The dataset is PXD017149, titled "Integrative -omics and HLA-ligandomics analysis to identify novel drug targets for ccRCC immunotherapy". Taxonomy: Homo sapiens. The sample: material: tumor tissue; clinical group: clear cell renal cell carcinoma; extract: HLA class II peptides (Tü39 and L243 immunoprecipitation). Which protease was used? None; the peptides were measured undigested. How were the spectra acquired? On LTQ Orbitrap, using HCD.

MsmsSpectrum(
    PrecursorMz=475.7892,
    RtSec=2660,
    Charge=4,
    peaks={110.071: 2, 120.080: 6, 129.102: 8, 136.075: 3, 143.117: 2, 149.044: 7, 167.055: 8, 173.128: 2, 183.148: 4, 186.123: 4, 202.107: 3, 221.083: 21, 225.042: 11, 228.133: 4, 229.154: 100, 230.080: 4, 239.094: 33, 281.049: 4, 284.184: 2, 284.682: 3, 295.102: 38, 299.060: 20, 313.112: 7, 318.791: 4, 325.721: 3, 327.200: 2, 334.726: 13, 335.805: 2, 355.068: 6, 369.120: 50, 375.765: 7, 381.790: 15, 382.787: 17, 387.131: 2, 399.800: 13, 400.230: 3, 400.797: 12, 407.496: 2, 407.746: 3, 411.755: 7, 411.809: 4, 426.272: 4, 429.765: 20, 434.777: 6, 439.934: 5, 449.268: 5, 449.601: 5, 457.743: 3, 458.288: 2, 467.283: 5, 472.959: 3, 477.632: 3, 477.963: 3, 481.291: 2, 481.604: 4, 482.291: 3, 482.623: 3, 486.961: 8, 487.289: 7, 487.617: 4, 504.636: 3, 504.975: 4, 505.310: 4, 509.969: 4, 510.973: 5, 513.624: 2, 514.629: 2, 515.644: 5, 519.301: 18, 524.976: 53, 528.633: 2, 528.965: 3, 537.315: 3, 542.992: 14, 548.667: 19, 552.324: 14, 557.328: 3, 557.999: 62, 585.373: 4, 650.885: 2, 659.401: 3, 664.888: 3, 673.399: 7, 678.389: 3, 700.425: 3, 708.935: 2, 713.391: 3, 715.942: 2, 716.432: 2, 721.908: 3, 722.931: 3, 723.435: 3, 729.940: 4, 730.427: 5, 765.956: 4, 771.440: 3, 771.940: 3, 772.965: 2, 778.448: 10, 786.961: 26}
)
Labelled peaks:
229.154,y2 +PI
228.133,b2 +NI
673.399,b11²⁺
449.268,b11³⁺
729.940,b12²⁺ +I
486.961,b12³⁺
786.961,b13²⁺ +N
524.976,b13³⁺
557.999,b14³⁺ +V
664.888,b11-NH3²⁺
778.448,b13-NH3²⁺
327.200,internal VIN
426.272,internal VVIN
110.071,imm H
449.601,b11³⁺ iso1
Likeliest peptide: NIRHRRGEKVVINVPI
How sure: 0.85
Chemical formula: C83H146N30O21
Matched intensity: 34%
Cleavages seen: 5 of 15
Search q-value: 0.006
Protein: Glutamate--cysteine ligase catalytic subunit (GCLC, P48506)
Location: 192-207
Species: Homo sapiens
Measured neutral mass: 1899.128 Da
Order taken from the database: N1-I2, R3-V11, P15-I16